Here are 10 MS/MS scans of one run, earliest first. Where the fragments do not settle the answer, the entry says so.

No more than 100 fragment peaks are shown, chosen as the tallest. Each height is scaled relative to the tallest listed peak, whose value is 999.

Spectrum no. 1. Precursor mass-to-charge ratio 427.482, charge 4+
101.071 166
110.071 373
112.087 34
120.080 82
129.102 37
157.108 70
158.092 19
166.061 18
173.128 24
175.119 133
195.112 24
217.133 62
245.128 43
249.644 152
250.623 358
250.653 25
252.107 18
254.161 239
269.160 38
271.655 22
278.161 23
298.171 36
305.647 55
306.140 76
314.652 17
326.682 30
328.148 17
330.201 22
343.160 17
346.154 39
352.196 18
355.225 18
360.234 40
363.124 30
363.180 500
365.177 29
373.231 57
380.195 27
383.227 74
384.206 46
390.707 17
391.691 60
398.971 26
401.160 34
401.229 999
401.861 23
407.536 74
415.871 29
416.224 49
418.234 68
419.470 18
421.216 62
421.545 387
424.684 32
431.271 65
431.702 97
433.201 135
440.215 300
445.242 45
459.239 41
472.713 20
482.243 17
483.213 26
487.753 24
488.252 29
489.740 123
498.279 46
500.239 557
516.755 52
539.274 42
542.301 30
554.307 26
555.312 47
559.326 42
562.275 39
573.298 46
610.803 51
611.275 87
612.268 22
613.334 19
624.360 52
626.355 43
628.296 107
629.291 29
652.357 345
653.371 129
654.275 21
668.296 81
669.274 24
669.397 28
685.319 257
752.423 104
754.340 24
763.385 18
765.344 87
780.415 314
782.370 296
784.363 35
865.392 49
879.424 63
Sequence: NHQREAEIVAQAGKR
ID confidence: fairly high, 90%
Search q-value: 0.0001 | Taxon: Akkermansia muciniphila
Annotated peaks: 110.071 immonium H, 101.071 immonium Q, 433.201 b7++, 175.119 y1, 489.740 b8++, 157.108 y1-H2O, 431.271 y4, 865.392 b7, 539.274 b9++, 559.326 y5, 360.234 y3, 112.087 immonium R-NH3, 424.684 b7-NH3++, 542.301 y5-NH3, 398.971 y14++++, 271.655 y5-NH3++, 158.092 y1-NH3, 613.334 y6-NH3, 252.107 b2
Probable co-eluting peptide: RPFPPGQHGMR [z=3] - 254.161 b2, 363.180 y3, 401.229 b3, 498.279 b4, 500.239 y4, 628.296 y5, 652.357 b6, 685.319 y6, 780.415 b7, 782.370 y7, 879.424 y8

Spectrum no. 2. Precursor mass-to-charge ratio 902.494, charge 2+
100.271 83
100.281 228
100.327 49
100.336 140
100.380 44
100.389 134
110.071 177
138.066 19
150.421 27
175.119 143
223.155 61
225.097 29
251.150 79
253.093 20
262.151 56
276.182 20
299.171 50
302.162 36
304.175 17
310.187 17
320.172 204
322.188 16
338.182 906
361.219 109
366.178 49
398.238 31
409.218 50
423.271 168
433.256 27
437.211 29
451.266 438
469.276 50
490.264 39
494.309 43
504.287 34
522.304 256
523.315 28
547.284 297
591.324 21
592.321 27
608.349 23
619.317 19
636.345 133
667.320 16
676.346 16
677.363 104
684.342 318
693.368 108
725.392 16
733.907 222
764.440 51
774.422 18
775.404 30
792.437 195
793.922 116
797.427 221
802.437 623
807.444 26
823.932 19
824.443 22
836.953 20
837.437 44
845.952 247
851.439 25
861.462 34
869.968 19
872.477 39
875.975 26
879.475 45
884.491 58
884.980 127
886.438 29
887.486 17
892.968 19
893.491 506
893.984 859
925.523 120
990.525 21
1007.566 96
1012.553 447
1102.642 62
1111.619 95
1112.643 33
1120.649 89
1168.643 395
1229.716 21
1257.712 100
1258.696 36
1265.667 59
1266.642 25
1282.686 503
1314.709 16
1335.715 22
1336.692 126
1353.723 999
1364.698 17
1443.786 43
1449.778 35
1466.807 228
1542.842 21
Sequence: LSHIANGVSKLHGEVSR
ID confidence: high, 99%
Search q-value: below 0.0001 | Taxon: Akkermansia muciniphila
Annotated peaks: 1353.723 y13, 338.182 b3, 893.984 prec-NH3++, 802.437 y15++, 893.491 prec-H2O++, 1282.686 y12, 1012.553 y9, 451.266 b4, 1168.643 y11, 684.342 y6, 547.284 y5, 522.304 b5, 845.952 y16++, 1466.807 y14, 733.907 y14++, 797.427 y7, 320.172 b3-H2O, 792.437 b8, 110.071 immonium H, 423.271 a4, 175.119 y1, 636.345 b6, 1336.692 y13-NH3, 925.523 y8, 793.922 y15-NH3++, 361.219 y3, 693.368 b7, 677.363 y13++, 1257.712 b12, 1007.566 b10, 1111.619 y10, 1120.649 b11, 251.150 internal HI, 1102.642 b11-H2O, 223.155 internal HI-CO, 1265.667 y12-NH3, 262.151 y2, 764.440 a8, 299.171 internal IAN, 409.218 internal SHIA, 879.475 b9, 837.437 y16-NH3++, 494.309 a5, 490.264 y4, 1449.778 y14-NH3, 861.462 b9-H2O, 504.287 b10++, 775.404 b8-NH3, 437.211 internal LHGE, 225.097 internal SH, 433.256 b4-H2O, 608.349 a6, 1335.715 y13-H2O, 1229.716 a12, 1542.842 b15, 836.953 y16-H2O++, 619.317 b6-NH3, 774.422 b8-H2O, 310.187 a3, 322.188 internal HIA, 667.320 y6-NH3, 725.392 y14-NH3++, 676.346 b7-NH3

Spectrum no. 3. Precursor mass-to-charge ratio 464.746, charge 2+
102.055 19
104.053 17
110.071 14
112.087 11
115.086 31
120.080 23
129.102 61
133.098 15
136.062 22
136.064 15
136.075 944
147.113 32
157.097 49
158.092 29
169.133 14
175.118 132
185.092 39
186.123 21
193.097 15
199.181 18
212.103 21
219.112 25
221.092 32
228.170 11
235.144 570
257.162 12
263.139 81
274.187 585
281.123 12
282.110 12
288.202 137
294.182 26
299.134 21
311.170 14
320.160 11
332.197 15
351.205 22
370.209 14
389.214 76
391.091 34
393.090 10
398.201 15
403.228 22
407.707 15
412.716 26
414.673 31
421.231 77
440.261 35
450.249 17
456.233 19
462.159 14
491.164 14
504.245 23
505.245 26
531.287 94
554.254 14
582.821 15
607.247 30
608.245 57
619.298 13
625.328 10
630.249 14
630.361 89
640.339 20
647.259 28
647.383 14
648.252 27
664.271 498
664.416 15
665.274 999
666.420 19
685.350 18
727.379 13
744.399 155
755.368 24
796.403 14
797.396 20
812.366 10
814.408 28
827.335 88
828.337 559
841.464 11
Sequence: SPNVQDLR
ID confidence: fairly high, 90%
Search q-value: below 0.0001 | Taxon: Akkermansia muciniphila
Annotated peaks: 744.399 y6, 288.202 y2, 175.118 y1, 531.287 y4, 630.361 y5, 421.231 y7++, 157.097 a2, 185.092 b2, 158.092 y1-NH3, 412.716 y7-NH3++, 403.228 y3, 299.134 b3, 456.233 prec-NH3++, 398.201 b4, 370.209 a4, 727.379 y6-NH3, 281.123 b3-H2O, 282.110 b3-NH3, 112.087 immonium R-NH3
Probable co-eluting peptide: VYGCDDVR [z=2] - 263.139 b2, 274.187 y2, 320.160 b3, 389.214 y3, 607.247 y5, 664.271 y6, 827.335 y7

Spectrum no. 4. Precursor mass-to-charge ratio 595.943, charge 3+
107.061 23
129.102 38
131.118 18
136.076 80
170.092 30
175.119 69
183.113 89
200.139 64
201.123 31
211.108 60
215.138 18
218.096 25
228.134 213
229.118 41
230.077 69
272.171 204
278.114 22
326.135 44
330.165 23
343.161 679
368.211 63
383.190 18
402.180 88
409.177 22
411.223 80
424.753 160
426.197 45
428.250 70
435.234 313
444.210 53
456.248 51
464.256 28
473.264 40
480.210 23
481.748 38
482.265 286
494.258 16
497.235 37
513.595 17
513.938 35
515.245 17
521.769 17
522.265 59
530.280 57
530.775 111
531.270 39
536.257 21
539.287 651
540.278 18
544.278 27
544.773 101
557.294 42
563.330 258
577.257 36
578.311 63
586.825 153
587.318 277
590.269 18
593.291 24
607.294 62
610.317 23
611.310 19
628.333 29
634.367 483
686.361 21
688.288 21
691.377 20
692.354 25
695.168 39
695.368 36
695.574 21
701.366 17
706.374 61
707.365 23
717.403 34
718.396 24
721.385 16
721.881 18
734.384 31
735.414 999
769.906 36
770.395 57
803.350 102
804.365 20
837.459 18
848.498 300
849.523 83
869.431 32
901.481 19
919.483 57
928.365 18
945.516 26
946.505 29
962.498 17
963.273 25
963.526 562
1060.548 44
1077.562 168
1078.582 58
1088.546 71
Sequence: NGGHAVAVYNPEDETGR
ID confidence: fairly high, 90%
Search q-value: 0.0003 | Taxon: Akkermansia muciniphila
Annotated peaks: 803.350 y7, 402.180 y7++, 136.076 immonium Y, 175.119 y1, 607.294 b7, 577.257 y5, 869.431 b9, 536.257 b6, 688.288 y6-H2O, 590.269 y10++
Probable co-eluting peptide: LNDLTAKYPR [z=2] - 228.134 b2, 272.171 y2, 343.161 b3, 435.234 y3, 456.248 b4, 557.294 b5, 563.330 y4, 628.333 b6, 634.367 y5, 735.414 y6, 848.498 y7, 919.483 b8, 963.526 y8, 1077.562 y9

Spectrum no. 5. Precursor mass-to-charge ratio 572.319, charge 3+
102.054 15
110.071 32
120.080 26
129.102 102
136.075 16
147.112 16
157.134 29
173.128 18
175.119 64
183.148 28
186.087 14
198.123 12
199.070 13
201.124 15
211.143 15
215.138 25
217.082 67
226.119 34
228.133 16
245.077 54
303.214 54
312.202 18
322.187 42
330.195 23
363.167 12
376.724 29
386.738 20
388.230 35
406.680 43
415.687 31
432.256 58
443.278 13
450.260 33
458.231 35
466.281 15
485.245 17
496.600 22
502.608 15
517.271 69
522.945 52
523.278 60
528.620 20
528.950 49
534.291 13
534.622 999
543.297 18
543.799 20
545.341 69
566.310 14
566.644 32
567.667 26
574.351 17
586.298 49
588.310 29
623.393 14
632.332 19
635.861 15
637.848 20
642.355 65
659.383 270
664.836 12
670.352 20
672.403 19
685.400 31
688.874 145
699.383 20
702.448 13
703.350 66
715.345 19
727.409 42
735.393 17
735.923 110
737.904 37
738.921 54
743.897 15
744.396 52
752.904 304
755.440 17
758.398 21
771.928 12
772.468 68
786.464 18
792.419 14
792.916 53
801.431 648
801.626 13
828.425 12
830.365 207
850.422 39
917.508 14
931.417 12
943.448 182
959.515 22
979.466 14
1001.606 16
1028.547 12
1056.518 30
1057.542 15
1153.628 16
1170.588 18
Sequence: IPQLRKEFWENVR
ID confidence: high, 99%
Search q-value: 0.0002 | Taxon: Akkermansia muciniphila
Annotated peaks: 534.622 y12+++, 801.431 y12++, 752.904 y11++, 688.874 y10++, 517.271 y4, 703.350 y5, 175.119 y1, 792.916 y12-NH3++, 744.396 y11-NH3++, 850.422 y6, 388.230 y3, 566.644 prec-NH3+++, 183.148 a2, 120.080 immonium F, 632.332 y9++, 743.897 y11-H2O++, 211.143 b2, 102.054 immonium E, 566.310 prec-H2O+++, 792.419 y12-H2O++, 979.466 y7

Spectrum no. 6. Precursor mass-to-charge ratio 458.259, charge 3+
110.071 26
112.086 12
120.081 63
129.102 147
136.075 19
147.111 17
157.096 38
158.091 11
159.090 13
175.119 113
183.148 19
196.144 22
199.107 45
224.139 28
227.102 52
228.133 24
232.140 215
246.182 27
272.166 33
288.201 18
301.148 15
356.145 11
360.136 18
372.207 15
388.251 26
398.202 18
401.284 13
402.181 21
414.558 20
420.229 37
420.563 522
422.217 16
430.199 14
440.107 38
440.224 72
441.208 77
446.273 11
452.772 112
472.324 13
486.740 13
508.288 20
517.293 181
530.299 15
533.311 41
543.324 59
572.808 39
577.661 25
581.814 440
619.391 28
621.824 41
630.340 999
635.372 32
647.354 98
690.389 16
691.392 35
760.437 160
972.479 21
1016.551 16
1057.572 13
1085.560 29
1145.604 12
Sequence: IPEEERFALLR
ID confidence: high, 99%
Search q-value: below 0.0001 | Taxon: Akkermansia muciniphila
Annotated peaks: 630.340 y10++, 420.563 y10+++, 581.814 y9++, 517.293 y8++, 175.119 y1, 452.772 y7++, 120.081 immonium F, 227.102 internal PE, 199.107 internal PE-CO, 621.824 y10-NH3++, 572.808 y9-H2O++, 1085.560 b9, 619.391 y5, 388.251 y6++, 972.479 b8, 508.288 y8-H2O++, 183.148 a2, 288.201 y2, 1016.551 y8-NH3, 1057.572 a9, 401.284 y3, 486.740 b8++, 472.324 y4, 112.086 immonium R-NH3, 1145.604 y9-NH3, 356.145 internal PEE, 158.091 y1-NH3
Probable co-eluting peptide: GVLNICAVK [z=2] - 147.111 y1, 157.096 b2, 246.182 y2, 420.229 y4, 533.311 y5, 647.354 y6, 760.437 y7

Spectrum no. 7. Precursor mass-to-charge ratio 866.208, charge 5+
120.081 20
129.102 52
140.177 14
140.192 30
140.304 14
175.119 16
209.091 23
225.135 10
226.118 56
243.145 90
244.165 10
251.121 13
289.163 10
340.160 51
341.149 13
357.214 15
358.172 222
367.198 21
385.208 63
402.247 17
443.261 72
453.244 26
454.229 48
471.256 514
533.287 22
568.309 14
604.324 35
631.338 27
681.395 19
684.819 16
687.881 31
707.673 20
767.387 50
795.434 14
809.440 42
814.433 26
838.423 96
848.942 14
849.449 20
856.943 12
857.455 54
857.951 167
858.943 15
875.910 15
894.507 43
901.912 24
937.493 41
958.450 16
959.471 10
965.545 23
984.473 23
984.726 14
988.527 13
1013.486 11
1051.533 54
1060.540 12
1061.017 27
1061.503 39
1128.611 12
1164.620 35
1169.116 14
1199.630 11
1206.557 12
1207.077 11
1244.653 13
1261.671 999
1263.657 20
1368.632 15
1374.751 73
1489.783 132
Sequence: MFDPNQKPDTARAENSIFGSPEADNLLPKDEFPDYAMR
ID confidence: low, 60%
Annotated peaks: 901.912 b16++, 707.673 y18+++, 120.081 immonium F, 958.450 b8, 684.819 y11++, 175.119 y1, 1368.632 y11, 251.121 a2, 1206.557 y21++
Probable co-eluting peptide: NKDIPLNVAYAMLNR [z=2] - 243.145 b2, 289.163 y2, 358.172 b3, 402.247 y3, 471.256 b4, 533.287 y4, 568.309 b5, 604.324 y5, 681.395 b6, 767.387 y6, 795.434 b7, 838.423 y7, 894.507 b8, 937.493 y8, 965.545 b9, 1051.533 y9, 1128.611 b10, 1164.620 y10, 1261.671 y11, 1489.783 y13

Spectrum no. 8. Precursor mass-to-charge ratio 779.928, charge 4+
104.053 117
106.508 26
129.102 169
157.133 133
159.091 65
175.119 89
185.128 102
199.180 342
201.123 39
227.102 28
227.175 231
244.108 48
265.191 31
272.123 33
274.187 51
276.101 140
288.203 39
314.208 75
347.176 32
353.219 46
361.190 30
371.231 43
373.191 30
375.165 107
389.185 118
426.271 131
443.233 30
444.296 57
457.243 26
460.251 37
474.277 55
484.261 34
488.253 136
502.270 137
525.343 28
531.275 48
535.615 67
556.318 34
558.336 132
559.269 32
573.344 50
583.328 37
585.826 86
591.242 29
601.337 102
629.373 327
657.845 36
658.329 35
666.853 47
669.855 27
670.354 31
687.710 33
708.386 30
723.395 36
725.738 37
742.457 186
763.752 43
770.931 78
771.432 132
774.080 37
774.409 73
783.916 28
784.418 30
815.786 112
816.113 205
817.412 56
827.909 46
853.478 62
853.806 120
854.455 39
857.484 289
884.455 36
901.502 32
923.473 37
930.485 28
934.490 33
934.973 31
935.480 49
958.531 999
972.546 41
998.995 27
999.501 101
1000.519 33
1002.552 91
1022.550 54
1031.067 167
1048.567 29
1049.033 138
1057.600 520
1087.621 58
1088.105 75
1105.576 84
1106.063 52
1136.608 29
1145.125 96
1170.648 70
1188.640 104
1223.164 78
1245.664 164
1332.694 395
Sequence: ALMGWLGVDLGPARLPQGNPTADQLKELR
ID confidence: fairly high, 90%
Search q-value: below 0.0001 | Taxon: Akkermansia muciniphila
Annotated peaks: 1031.067 y19++, 157.133 a2, 853.806 y24+++ M+1, 104.053 immonium M, 815.786 y23+++, 185.128 b2, 1145.125 y21++, 1002.552 y18++, 175.119 y1, 585.826 y10++, 1223.164 y23++, 1170.648 y10, 159.091 immonium W, 853.478 y24+++, 1022.550 b20++, 531.275 a5, 763.752 y21+++, 972.546 y8, 288.203 y2, 687.710 y19+++, 559.269 b5, 901.502 y7, 784.418 y14++ M+1, 373.191 b4, 1136.608 y21-NH3++, 783.916 y14++
Probable co-eluting peptide: LLSGMVTDIANGIVR [z=2] - 227.175 b2, 274.187 y2, 314.208 b3, 371.231 b4, 444.296 y4, 502.270 b5, 558.336 y5, 601.337 b6, 629.373 y6, 742.457 y7, 817.412 b8, 857.484 y8, 958.531 y9, 1057.600 y10, 1188.640 y11, 1245.664 y12, 1332.694 y13

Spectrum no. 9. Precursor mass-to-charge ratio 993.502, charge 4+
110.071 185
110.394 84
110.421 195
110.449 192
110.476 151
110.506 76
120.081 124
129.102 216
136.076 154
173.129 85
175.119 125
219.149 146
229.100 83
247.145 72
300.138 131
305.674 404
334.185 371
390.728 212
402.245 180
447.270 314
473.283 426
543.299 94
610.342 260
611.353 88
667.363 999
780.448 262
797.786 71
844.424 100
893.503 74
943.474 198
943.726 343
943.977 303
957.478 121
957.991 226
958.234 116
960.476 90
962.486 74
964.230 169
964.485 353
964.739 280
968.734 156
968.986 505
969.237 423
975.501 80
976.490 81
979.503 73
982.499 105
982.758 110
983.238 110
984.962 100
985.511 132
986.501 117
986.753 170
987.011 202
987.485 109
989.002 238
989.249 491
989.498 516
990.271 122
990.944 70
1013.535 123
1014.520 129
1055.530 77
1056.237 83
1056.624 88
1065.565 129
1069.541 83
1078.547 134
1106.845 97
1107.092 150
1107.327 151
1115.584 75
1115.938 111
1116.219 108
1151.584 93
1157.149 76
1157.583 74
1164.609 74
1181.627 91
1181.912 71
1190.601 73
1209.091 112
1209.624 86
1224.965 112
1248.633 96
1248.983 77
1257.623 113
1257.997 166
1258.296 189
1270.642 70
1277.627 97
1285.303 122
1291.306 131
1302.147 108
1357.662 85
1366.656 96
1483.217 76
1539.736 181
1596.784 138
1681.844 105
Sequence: IAGSCIERVLTSDTVPMAYGPKVDCISVGDLLGHAVQR
ID confidence: fairly high, 90%
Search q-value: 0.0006 | Taxon: Akkermansia muciniphila
Annotated peaks: 667.363 y6, 989.498 prec-NH3++++ M+1, 989.249 prec-NH3++++, 473.283 y4, 305.674 y5++, 334.185 y6++, 447.270 y8++, 780.448 y7, 610.342 y5, 989.002 prec-H2O++++, 390.728 y7++, 943.474 y27+++, 110.071 immonium H, 402.245 y3, 136.076 immonium Y, 300.138 internal PMA, 175.119 y1, 1190.601 b35+++

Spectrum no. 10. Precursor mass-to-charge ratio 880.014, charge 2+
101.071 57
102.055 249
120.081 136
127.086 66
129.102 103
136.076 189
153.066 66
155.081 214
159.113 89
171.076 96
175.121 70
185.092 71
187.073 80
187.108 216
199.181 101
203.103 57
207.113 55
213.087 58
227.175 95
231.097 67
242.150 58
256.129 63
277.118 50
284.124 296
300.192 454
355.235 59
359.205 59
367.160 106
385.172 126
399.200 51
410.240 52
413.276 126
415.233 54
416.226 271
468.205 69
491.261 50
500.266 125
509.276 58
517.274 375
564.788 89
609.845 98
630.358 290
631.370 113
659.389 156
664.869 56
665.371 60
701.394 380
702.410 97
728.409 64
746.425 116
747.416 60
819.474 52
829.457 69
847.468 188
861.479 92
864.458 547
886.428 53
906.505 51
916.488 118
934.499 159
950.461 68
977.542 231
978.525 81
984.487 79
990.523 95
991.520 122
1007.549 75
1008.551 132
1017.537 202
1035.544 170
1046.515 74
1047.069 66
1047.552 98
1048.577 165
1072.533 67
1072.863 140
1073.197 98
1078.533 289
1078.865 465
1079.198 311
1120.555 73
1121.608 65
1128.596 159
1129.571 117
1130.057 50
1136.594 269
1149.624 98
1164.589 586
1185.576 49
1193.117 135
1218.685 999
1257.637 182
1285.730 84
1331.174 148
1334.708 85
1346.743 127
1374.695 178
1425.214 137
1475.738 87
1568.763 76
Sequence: SVILQPLFNASIVTTR
ID confidence: fairly high, 90%
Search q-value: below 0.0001 | Taxon: Akkermansia muciniphila
Annotated peaks: 1218.685 y11, 300.192 b3, 187.108 b2, 120.081 immonium F, 1008.551 y9, 1346.743 y12, 413.276 b4, 991.520 y9-NH3, 609.845 y11++, 861.479 y8, 159.113 a2, 175.121 y1, 665.371 y12-H2O++ M+1, 355.235 internal ILQ, 359.205 y3-H2O, 101.071 immonium Q, 664.869 y12-H2O++
Probable co-eluting peptide: LLRFESTSTEPGETTSFEEYLTRMKEGQTAIYALTGPSR [z=5] - 227.175 b2, 416.226 y4, 517.274 y5, 630.358 y6, 659.389 b5, 701.394 y7, 746.425 b6, 847.468 b7, 864.458 y8, 934.499 b8, 977.542 y9, 1035.544 b9, 1048.577 y10, 1149.624 y11, 1164.589 b10, 1334.708 y13

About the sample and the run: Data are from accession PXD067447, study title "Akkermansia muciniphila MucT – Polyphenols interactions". The biological source of the sample is Akkermansia muciniphila ATCC BAA-835. Sample details: strain: MucT (ATCC BAA-835); material: cells; medium: basal medium; treatment: vehicle control; time: 21 h. The digest was prepared with trypsin. Acquisition details: instrument Orbitrap Exploris 480, fragmentation HCD.